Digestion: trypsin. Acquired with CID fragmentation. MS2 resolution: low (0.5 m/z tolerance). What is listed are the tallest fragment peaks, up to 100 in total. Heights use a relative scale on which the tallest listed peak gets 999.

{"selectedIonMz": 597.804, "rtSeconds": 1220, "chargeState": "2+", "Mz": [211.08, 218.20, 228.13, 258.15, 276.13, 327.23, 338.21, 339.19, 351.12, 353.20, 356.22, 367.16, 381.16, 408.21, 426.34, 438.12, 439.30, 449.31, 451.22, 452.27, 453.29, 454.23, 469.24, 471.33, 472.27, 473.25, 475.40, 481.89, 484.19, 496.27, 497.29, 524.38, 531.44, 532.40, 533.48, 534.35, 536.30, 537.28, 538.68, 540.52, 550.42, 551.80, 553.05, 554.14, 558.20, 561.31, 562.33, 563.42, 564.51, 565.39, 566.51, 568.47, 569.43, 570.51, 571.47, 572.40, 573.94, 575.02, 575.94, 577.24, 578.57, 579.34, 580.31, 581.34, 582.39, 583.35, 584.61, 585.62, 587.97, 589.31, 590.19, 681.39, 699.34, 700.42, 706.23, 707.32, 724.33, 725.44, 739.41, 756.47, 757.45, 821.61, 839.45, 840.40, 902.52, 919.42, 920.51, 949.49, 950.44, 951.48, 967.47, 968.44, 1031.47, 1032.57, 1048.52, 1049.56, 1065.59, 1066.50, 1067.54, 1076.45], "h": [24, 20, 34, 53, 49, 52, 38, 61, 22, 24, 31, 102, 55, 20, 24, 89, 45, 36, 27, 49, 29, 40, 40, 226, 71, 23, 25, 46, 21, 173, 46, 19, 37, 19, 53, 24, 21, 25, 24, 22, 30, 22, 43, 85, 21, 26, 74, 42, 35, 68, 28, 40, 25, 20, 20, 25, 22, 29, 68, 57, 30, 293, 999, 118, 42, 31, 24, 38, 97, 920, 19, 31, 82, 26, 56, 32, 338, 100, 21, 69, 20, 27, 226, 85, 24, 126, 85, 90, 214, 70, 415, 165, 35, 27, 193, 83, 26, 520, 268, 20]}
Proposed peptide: KVQDEVGYEK
Confidence: secure
Mods: none
Molecular formula: C52H83N13O19
Bonds covered: 8 of 9
Protein match: Ribosomal protein L11 methyltransferase (prmA, A0A1M5Z904)
Protein positions: 277-286
Protein's organism: Butyrivibrio fibrisolvens
What each peak is: [(276.13, "y2 +EK"), (496.27, "y4 +GY"), (724.33, "y6 +EV"), (839.45, "y7 +D"), (967.47, "y8 +Q"), (1066.50, "y9 +V"), (228.13, "b2 +KV"), (356.22, "b3 +Q"), (471.33, "b4 +D"), (699.34, "b6 +EV"), (756.47, "b7 +G"), (919.42, "b8 +Y"), (1048.52, "b9 +E"), (258.15, "y2-H2O"), (949.49, "y8-H2O"), (950.44, "y8-NH3"), (211.08, "b2-NH3"), (338.21, "b3-H2O"), (339.19, "b3-NH3"), (454.23, "b4-NH3"), (681.39, "b6-H2O"), (739.41, "b7-NH3"), (902.52, "b8-NH3"), (1031.47, "b9-NH3"), (472.27, "b4+i"), (497.29, "y4+i"), (700.42, "b6+i"), (725.44, "y6+i"), (757.45, "b7+i"), (840.40, "y7+i"), (920.51, "b8+i"), (951.48, "y8-NH3+i"), (968.44, "y8+i"), (1032.57, "b9-NH3+i"), (1049.56, "b9+i"), (1067.54, "y9+i")]